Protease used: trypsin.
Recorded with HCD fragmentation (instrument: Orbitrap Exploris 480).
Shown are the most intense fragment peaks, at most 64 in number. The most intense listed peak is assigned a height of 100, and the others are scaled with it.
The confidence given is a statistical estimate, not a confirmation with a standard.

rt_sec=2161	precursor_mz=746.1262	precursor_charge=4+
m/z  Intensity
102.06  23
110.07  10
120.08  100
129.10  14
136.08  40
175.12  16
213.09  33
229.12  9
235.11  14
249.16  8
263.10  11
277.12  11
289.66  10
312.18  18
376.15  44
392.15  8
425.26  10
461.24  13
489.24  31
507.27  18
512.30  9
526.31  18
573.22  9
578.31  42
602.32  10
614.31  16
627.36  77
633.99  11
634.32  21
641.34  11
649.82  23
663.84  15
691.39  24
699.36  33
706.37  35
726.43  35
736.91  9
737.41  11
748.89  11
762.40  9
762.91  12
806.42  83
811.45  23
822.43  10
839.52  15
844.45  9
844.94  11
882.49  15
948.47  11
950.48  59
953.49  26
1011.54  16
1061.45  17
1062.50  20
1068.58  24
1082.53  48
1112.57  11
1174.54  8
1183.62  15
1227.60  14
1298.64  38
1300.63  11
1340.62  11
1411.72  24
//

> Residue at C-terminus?
Arginine [R].

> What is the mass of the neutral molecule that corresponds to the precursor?
M = (m/z − 1.00728) × 4 = 2980.476 Da.

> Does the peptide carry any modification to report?
None.

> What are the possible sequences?
HIQQALDFEPDYIIDDGGDLVTTIHR
Certainty: confident, 99%

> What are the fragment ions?
102.06 imm(E), 110.07 imm(H), 120.08 imm(F), 136.08 imm(Y), 175.12 y1, 213.09 int(PD), 229.12 int(LD), 235.11 int(DF-CO), 263.10 int(DF), 277.12 int(FE), 289.66 b5++, 312.18 y2, 376.15 int(PDY), 392.15 int(DFE), 425.26 y3, 489.24 int(PDYI), 507.27 b4, 526.31 y4, 578.31 b5, 602.32 int(PDYII), 627.36 y5, 633.99 y17+++, 634.32 y17+++ M+1, 649.82 y12++, 691.39 b6, 706.37 y13++, 726.43 y6, 762.91 y14++, 806.42 b7, 839.52 y7, 844.45 y15++, 844.94 y15++ M+1, 950.48 y17++, 953.49 b8, 1068.58 y10, 1082.53 b9, 1183.62 y11, 1298.64 y12, 1411.72 y13
Probably co-isolated: KYLEDLGENYDFVAVDTEAGLEHISR, 4+, precursor 746.62. Ions: 512.30 y4, 641.34 y5, 762.40 b6, 811.45 y7, 882.49 y8, 948.47 b8, 1112.57 y10, 1227.60 y11, 1340.62 b11